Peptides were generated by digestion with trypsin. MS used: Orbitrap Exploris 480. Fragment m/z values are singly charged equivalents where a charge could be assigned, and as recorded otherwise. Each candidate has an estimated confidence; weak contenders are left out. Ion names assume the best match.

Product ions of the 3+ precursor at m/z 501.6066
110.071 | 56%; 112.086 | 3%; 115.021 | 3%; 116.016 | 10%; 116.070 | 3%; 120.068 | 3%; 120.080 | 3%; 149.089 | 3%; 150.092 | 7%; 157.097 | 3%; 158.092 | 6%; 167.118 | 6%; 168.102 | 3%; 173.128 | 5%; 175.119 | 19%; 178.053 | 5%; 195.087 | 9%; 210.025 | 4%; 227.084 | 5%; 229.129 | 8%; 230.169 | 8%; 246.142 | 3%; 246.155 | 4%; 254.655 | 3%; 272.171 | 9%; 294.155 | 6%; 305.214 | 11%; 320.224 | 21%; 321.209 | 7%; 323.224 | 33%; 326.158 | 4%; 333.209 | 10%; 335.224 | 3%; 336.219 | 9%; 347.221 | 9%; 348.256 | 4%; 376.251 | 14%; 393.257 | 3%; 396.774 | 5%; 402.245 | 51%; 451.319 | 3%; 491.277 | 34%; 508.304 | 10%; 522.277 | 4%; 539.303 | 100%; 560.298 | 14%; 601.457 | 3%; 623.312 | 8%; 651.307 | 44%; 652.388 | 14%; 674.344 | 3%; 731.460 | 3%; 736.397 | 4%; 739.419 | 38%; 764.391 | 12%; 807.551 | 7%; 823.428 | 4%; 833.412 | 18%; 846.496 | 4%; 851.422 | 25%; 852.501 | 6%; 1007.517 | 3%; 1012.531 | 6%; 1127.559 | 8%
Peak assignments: 175.119 y1, 246.155 y2, 402.245 y4, 539.303 y5, 652.388 y6, 739.419 y7, 852.501 y8, 1012.531 y9, 1127.559 y10, 376.251 b1, 491.277 b2, 651.307 b3, 764.391 b4, 851.422 b5, 158.092 y1-NH3, 229.129 y2-NH3, 522.277 y5-NH3, 833.412 b5-H2O, 348.256 a1, 623.312 a3, 736.397 a4, 823.428 a5, 157.097 int. GV, 195.087 int. HG, 294.155 int. HGV, 110.071 imm H, 112.086 imm R-NH3, 305.214 cleaved tag
Match: [+304.2071]-ADC[+57.0215]LSIHGVAR
Certainty: 99%
PTMs: a TMTpro tag on the N-terminus and carbamidomethylation on C3
Formula: C57[13C]7H108N18[15N]2O19S
Calculated mass: 1501.7996 Da
Precursor error: -1.1 ppm
Intensity explained: 69%
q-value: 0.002
Neutral mass: 1501.798 Da
Stretches of unproven order: G8-V9